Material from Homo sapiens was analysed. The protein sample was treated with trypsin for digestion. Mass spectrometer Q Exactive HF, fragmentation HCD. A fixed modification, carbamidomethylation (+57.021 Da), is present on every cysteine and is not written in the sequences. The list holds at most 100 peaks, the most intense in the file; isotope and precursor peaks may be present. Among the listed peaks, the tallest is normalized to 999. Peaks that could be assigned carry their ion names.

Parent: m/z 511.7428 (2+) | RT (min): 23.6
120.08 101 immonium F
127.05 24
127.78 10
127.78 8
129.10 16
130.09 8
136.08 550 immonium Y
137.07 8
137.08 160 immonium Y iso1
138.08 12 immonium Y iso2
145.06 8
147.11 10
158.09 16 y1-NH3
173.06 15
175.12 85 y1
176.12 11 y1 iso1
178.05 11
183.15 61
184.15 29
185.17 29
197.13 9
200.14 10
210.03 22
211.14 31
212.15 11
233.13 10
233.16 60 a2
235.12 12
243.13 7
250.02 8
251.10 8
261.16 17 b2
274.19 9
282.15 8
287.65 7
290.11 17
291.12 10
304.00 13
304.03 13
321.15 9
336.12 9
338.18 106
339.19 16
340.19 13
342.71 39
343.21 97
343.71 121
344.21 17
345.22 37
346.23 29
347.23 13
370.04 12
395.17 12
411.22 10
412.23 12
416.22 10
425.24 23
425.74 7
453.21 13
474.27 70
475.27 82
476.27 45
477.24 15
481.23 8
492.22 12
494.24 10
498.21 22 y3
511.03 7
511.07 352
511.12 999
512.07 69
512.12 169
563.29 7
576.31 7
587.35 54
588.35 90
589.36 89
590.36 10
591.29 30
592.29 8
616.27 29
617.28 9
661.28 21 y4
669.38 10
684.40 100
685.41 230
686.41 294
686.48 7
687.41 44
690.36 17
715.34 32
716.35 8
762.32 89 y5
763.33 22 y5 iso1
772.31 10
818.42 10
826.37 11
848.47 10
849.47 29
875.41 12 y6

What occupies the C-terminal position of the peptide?
R, that is, arginine.

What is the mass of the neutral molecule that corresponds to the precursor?
With 1.00728 as the proton mass, (m/z − 1.00728) × 2 = 1021.471 Da.

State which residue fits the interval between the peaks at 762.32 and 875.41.
The residue matching the gap of 113.09 is leucine or isoleucine (L/I), residue mass 113.08.

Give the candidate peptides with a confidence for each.
FLTYYCR, 95%

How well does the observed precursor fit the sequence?
The calculated m/z equals 511.7418; accordingly, the error equals +1.9 ppm.

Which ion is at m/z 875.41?
The ion observed at m/z 875.41 is y6. It represents the last 6 residues (LTYYCR), charge 1+.

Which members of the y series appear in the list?
y1, y3, y4, y5 and y6.